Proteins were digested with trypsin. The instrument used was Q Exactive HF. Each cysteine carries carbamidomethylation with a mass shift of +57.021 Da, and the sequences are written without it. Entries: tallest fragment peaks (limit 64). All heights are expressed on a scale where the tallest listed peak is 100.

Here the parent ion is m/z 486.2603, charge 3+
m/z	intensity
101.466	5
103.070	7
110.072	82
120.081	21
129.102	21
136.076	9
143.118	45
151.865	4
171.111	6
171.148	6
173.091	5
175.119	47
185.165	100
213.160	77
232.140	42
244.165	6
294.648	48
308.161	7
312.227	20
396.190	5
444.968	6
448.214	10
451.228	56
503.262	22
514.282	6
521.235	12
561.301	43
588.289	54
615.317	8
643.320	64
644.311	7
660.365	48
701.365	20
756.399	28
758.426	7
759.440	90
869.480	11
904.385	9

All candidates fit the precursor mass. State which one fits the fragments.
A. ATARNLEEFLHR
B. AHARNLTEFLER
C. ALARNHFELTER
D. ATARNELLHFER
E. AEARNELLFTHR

(D)

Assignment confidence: very strong, 99%
Ion assignments: imm(H) (110.072), b6 (643.320), y3 (451.228), y4 (588.289), y4(2+) (294.648), y1 (175.119), b7 (756.399), imm(F) (120.081), y5 (701.365), b8 (869.480), a6 (615.317), b5 (514.282), b2 (173.091)